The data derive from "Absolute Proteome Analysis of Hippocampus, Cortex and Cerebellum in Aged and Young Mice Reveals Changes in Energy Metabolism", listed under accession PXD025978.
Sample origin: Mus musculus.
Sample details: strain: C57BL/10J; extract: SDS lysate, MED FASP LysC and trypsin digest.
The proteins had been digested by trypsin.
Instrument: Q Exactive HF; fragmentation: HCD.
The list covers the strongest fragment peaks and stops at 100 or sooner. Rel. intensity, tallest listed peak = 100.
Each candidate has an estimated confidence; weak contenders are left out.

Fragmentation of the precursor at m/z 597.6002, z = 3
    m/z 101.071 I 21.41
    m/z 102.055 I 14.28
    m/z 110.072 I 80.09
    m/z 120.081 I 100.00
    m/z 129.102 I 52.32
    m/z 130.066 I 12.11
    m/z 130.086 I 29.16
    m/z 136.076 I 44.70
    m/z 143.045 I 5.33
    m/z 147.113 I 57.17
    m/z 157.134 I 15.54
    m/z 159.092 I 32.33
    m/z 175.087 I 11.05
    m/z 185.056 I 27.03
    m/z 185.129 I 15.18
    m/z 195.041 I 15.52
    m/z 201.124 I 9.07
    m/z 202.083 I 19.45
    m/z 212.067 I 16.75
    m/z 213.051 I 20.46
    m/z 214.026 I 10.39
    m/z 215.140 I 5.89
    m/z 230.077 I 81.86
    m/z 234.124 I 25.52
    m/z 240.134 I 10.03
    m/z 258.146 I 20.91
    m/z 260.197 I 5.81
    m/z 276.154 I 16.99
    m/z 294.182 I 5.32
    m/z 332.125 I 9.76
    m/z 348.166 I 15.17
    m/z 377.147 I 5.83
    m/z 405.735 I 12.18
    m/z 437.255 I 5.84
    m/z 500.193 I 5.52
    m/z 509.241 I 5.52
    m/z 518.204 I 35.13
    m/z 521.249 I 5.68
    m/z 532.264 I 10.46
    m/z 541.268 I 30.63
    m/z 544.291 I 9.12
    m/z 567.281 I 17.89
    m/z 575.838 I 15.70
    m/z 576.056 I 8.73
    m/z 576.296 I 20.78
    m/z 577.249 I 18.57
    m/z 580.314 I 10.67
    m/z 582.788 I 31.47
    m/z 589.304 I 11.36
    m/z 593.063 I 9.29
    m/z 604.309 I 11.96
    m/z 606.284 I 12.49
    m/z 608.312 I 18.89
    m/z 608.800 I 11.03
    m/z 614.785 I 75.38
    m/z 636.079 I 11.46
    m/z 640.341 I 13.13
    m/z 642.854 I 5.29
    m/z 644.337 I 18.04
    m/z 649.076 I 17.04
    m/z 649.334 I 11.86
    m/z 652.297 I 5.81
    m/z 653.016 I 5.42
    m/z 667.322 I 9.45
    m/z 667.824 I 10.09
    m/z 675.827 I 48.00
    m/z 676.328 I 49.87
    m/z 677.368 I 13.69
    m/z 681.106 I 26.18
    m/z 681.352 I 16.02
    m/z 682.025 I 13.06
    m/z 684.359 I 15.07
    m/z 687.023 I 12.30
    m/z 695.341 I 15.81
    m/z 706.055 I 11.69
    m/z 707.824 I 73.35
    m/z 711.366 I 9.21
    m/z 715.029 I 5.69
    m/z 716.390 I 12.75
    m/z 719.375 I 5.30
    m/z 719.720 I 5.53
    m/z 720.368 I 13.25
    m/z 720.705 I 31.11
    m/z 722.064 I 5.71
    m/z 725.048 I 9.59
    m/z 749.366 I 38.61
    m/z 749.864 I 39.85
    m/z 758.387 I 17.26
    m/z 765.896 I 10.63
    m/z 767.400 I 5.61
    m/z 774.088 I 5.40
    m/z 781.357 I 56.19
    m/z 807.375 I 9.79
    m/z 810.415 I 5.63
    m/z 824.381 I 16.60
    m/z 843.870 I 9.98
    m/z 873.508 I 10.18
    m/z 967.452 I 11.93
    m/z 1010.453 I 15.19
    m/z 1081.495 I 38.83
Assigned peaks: {"147.11": "y1", "276.15": "y2", "567.28": "y4", "824.38": "y6", "541.27": "y8++", "614.79": "y9++", "707.82": "y10++", "781.36": "y11++", "230.08": "b2", "377.15": "b3", "129.10": "y1-H2O", "130.09": "y1-NH3", "258.15": "y2-H2O", "130.07": "y2-NH3++", "532.26": "y8-H2O++", "582.79": "y9-CH4SO++", "675.83": "y10-CH4SO++", "212.07": "b2-H2O", "213.05": "b2-NH3", "202.08": "a2", "101.07": "imm Q", "102.06": "imm E", "120.08": "imm F", "136.08": "imm Y", "159.09": "imm W", "676.33": "y10-CH4SO++ 13C"}
Match: DNFWM(ox)TRQEYQEK - very strong, 99%
Mods: oxidation on M5 | Error: +3.2 ppm | Bonds covered: 8 of 12 | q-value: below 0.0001 | Precursor neutral mass: 1789.779 Da